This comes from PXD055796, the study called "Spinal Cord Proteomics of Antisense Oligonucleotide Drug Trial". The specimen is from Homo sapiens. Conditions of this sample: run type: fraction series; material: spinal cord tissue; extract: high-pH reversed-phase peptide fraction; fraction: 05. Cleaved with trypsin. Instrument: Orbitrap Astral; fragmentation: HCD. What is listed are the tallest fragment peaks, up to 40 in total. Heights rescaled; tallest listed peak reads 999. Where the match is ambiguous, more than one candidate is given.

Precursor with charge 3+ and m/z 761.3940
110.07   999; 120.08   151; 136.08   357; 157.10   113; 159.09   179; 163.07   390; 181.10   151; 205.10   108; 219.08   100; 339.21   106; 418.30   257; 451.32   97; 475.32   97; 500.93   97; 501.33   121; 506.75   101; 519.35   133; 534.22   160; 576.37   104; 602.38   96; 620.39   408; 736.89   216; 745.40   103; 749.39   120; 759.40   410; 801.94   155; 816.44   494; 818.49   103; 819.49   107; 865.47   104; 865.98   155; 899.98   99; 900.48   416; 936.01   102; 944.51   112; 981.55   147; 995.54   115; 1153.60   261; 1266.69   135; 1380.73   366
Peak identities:
110.07 immonium H
136.08 immonium Y
163.07 y2
219.08 int MS
418.30 b1
501.33 b2-H2O
519.35 b2
534.22 int PTYGD
602.38 b3-H2O
620.39 b3
759.40 b11++
818.49 b5
819.49 b5 13C
865.47 b13++
899.98 b14-H2O++
900.48 b14-NH3++
936.01 b15-NH3++
944.51 b15++
981.55 b6
1153.60 b8
1266.69 b9
1380.73 b10
Sequence: (tmtpro)-LTTPTYGDLNHLVSATMSG, probability 99%
Chemical formula: C93[13C]7H161N23[15N]2O33S; Calculated mass: 2281.1585 Da; Matched intensity: 67%; Bonds covered: 12 of 18